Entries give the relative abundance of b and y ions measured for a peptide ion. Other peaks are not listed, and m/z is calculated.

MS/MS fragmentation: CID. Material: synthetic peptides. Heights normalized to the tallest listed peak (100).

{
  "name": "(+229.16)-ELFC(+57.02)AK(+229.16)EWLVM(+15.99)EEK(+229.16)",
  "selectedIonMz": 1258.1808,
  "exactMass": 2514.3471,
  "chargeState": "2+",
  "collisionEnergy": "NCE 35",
  "MZ": [1179.63, 1734.97, 1079.08, 1207.69, 1336.73, 1635.90],
  "height": [100, 100, 67, 67, 67, 67],
  "ion": ["y7", "b10", "y13++", "b6", "b7", "b9"]
}

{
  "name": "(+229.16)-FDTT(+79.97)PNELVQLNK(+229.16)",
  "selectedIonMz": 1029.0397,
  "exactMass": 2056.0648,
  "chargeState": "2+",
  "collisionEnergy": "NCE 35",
  "MZ": [840.92, 1283.75, 492.27, 376.28, 985.42, 943.61, 731.46, 783.41, 377.24, 603.40, 830.53, 1565.81, 490.32, 593.31, 642.38, 774.33, 871.38, 1072.66, 1114.47, 1681.80, 472.31, 732.89, 1186.70, 1227.55, 1326.62, 1680.84],
  "height": [100, 46, 10, 8, 8, 7, 6, 5, 4, 3, 3, 3, 2, 2, 2, 2, 2, 2, 2, 2, 1, 1, 1, 1, 1, 1],
  "ion": ["y12++", "y9", "b2", "y1", "b6", "y6", "y4", "y11++", "b1", "y3", "y5", "y11", "y2", "b3", "y9++", "b4", "b5", "y7", "b7", "b12", "y6++", "y10++", "y8", "b8", "b9", "y12"]
}

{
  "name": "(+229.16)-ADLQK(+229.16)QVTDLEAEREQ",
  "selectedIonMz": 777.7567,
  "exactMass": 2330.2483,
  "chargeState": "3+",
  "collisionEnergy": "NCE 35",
  "MZ": [729.42, 874.43, 958.52, 571.85, 621.38, 850.49, 950.53, 416.23, 1090.50, 632.30, 507.82, 785.96, 886.00, 671.91, 837.95, 432.22, 657.38, 989.45, 1016.03, 1189.57, 529.32, 761.34, 901.98, 301.21, 1014.63, 561.26, 1093.10, 1317.63],
  "height": [100, 49, 48, 30, 23, 23, 23, 22, 17, 16, 11, 9, 9, 8, 8, 7, 6, 6, 6, 5, 4, 4, 4, 3, 3, 2, 2, 2],
  "ion": ["b9++", "y7", "y14++", "b6++", "b7++", "b11++", "b13++", "b2", "y9", "y5", "b5++", "b10++", "b12++", "b8++", "y12++", "y3", "b4", "y8", "y15++", "y10", "b3", "y6", "y13++", "b1", "b5", "y4", "b15++", "y11"]
}